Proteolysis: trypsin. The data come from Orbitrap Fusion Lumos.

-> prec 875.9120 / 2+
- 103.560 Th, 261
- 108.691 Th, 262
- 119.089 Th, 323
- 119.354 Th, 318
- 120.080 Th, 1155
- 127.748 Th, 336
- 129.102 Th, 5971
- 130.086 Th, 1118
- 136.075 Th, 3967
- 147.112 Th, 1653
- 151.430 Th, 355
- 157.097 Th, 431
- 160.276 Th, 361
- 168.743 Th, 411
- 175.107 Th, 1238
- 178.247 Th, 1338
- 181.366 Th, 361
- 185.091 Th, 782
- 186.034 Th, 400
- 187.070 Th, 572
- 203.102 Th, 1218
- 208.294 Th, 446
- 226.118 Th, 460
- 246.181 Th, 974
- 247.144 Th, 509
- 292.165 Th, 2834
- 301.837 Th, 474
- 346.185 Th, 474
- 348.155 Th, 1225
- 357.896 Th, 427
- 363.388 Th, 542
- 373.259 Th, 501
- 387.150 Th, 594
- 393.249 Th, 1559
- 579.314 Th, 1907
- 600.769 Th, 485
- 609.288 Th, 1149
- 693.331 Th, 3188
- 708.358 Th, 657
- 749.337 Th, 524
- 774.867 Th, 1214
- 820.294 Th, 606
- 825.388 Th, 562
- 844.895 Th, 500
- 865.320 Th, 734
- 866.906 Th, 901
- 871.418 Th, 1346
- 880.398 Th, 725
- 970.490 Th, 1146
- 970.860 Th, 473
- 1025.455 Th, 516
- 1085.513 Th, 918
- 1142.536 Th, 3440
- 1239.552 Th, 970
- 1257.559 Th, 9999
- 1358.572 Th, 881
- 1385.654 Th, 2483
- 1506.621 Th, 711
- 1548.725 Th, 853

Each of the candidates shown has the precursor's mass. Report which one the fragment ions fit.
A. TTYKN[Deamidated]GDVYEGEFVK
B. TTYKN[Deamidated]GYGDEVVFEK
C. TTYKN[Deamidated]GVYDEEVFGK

The answer is A. Matched fragment ions of the b and y series: 19 for A, 11 for B and 13 for C.

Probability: 99%
Annotation: 1257.559 [y11+], 129.102 [y1-H2O+], 136.075 [imm. Y], 1142.536 [y10+], 693.331 [y12++], 292.165 [int YK], 1385.654 [y12+], 579.314 [y5+], 147.112 [y1+], 393.249 [y3+], 871.418 [y7+], 175.107 [a2+], 348.155 [b3-H2O+], 203.102 [b2+], 774.867 [y13++], 120.080 [imm. F], 609.288 [b5+], 970.490 [y8+], 130.086 [y1-NH3+], 246.181 [y2+], 1239.552 [y11-H2O+], 1085.513 [y9+], 866.906 [precursor-H2O++], 1358.572 [b12+], 1548.725 [y13+], 185.091 [b2-H2O+], 880.398 [b8+], 708.358 [y6+], 387.150 [int N[Deamidated]GDV], 187.070 [int EG], 825.388 [y14++], 1025.455 [b9-H2O+], 247.144 [int FV]